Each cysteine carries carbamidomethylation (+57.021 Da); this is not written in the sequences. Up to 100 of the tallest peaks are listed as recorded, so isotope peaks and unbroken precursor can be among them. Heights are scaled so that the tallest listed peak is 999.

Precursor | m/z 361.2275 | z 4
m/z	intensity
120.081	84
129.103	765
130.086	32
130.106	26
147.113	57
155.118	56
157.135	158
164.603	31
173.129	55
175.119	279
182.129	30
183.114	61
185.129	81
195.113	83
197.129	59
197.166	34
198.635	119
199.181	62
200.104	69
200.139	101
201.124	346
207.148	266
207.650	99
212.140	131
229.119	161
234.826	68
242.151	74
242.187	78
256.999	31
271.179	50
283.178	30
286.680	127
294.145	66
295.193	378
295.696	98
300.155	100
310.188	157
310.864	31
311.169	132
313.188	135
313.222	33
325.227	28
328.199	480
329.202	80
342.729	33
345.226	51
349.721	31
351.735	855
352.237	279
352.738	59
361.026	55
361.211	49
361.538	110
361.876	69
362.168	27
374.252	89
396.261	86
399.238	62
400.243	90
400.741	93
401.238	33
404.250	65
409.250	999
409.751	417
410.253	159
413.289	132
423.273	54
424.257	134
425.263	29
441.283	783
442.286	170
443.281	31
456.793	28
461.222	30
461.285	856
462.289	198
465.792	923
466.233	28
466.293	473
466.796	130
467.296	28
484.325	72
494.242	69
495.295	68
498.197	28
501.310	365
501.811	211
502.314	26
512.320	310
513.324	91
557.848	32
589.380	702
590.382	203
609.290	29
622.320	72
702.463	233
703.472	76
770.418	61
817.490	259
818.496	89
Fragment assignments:
  175.119 y1 +R
  374.252 y3 +AK
  461.285 y4 +S
  589.380 y5 +K
  295.193 y5++
  197.129 y5+++
  702.463 y6 +I
  351.735 y6++
  234.826 y6+++
  817.490 y7 +D
  409.250 y7++
  465.792 y8++ +I
  310.864 y8+++
  501.310 y9++ +A
  557.848 y10++ +I
  329.202 y12++++ +AQ
  200.139 b2 +KA
  328.199 b3 +Q
  164.603 b3++
  441.283 b4 +I
  512.320 b5 +A
  286.680 y5-NH3++
  342.729 y6-H2O++
  400.243 y7-H2O++
  182.129 b2-H2O
  183.114 b2-NH3
  310.188 b3-H2O
  311.169 b3-NH3
  423.273 b4-H2O
  424.257 b4-NH3
  212.140 b4-H2O++
  495.295 b5-NH3
  413.289 a4
  484.325 a5
  157.135 internal IA-CO
  185.129 internal IA
  200.104 internal AQ
  201.124 internal ID-CO
  229.119 internal ID
  242.151 internal QI
  242.187 internal IK
  300.155 internal AID
  313.188 internal AQI
  295.696 y5++ 13C
  352.237 y6++ 13C
  352.738 y6++ 13C2
  400.741 y7-H2O++ 13C
  409.751 y7++ 13C
  410.253 y7++ 13C2
  425.263 b4-NH3 13C
  442.286 b4 13C
  462.289 y4 13C
  466.293 y8++ 13C
  466.796 y8++ 13C2
  467.296 y8++ 13C3
  501.811 y9++ 13C
  502.314 y9++ 13C2
  513.324 b5 13C
  590.382 y5 13C
  703.472 y6 13C
  818.496 y7 13C
Leading candidate: KAQIAIDIKSAKR [99%]
Molecular formula: C63H116N20O18
Calculated monoisotopic mass: 1440.8776 Da
Error: +2.2 ppm
Cleavages seen: 11 of 12
Source protein: Exosome RNA helicase MTR4 (MTREX, P42285)
Location: 825-837
Species: Homo sapiens
Precursor neutral mass: 1440.881 Da
Residues whose order the peaks leave open: A11-K12

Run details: The sample under study is from Homo sapiens. Protease: trypsin. Fragmentation = HCD.